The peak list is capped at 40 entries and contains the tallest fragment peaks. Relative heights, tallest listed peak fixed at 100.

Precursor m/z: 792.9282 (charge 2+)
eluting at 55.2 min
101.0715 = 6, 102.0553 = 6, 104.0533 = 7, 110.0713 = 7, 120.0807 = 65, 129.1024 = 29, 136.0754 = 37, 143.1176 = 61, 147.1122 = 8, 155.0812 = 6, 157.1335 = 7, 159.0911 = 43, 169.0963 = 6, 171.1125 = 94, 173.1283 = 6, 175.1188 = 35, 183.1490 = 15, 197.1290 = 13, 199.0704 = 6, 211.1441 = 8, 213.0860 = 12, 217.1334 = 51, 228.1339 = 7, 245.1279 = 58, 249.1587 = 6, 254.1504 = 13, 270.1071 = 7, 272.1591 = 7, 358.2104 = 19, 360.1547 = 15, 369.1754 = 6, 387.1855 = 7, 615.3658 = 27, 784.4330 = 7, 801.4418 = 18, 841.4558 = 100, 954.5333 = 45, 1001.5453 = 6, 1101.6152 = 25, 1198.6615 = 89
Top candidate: VATDPFIGTLTFFR
Confidence in the match: 0.99
Precursor mass error: +4.5 ppm
Backbone bonds with an ion: 8 of 13
Annotated peaks:
101.0715 = 6 unassigned, 102.0553 = 6 unassigned, 104.0533 = 7 unassigned, 110.0713 = 7 unassigned, 120.0807 = 65 immonium F, 129.1024 = 29 unassigned, 136.0754 = 37 unassigned, 143.1176 = 61 a2, 147.1122 = 8 unassigned, 155.0812 = 6 unassigned, 157.1335 = 7 unassigned, 159.0911 = 43 unassigned, 169.0963 = 6 unassigned, 171.1125 = 94 b2, 173.1283 = 6 unassigned, 175.1188 = 35 y1, 183.1490 = 15 unassigned, 197.1290 = 13 unassigned, 199.0704 = 6 unassigned, 211.1441 = 8 unassigned, 213.0860 = 12 internal DP, 217.1334 = 51 internal PF-CO, 228.1339 = 7 unassigned, 245.1279 = 58 internal PF, 249.1587 = 6 unassigned, 254.1504 = 13 b3-H2O, 270.1071 = 7 unassigned, 272.1591 = 7 b3, 358.2104 = 19 internal PFI, 360.1547 = 15 internal DPF, 369.1754 = 6 b4-H2O, 387.1855 = 7 b4, 615.3658 = 27 unassigned, 784.4330 = 7 y6, 801.4418 = 18 unassigned, 841.4558 = 100 y7, 954.5333 = 45 y8, 1001.5453 = 6 unassigned, 1101.6152 = 25 y9, 1198.6615 = 89 y10

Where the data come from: The sample was taken from Prorocentrum donghaiense. Experimental condition: material: cells (field phytoplankton); setting: coastal sea, dinoflagellate bloom area; extract: tryptic peptides, high-pH reversed-phase fraction. The digestion used trypsin. Fragmentation: HCD; instrument: Q Exactive HF.